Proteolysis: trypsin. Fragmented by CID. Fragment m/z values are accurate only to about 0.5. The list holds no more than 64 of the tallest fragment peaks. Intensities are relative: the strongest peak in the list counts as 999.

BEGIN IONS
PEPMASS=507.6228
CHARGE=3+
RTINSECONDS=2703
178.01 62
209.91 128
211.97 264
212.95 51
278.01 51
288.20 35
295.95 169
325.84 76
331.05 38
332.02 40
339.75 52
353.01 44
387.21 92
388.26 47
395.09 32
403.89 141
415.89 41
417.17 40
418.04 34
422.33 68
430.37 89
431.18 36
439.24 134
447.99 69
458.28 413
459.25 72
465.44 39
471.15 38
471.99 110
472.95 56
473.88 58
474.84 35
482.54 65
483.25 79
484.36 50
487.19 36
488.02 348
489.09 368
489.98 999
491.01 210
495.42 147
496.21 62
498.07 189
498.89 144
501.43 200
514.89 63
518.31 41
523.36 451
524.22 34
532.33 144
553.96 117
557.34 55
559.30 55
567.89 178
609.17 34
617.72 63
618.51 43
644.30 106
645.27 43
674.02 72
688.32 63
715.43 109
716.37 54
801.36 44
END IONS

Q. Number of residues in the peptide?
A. A total of 14 residues.

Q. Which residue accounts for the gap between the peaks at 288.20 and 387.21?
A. For a gap of 99.01, the match is valine (V), with residue mass 99.07.

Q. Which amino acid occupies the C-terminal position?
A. Arginine (R).

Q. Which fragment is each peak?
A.
| m/z | ion |
|---|---|
| 288.20 | y2 +LR |
| 387.21 | y3 +V |
| 458.28 | y4 +A |
| 557.34 | y5 +V |
| 644.30 | y6 +S |
| 715.43 | y7 +A |
| 422.33 | y8^2 +Q |
| 403.89 | b7^2 |
| 439.24 | b8^2 +A |
| 532.33 | b10^2 +SV |
| 567.89 | b11^2 +A |
| 430.37 | b8-H2O^2 |
| 523.36 | b10-H2O^2 |
| 459.25 | y4+i |
| 645.27 | y6+i |
| 716.37 | y7+i |

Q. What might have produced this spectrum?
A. {"LHAENIQASVAVLR": "firm"}

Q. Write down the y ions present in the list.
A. y2, y3, y4, y5, y6, y7 and y8.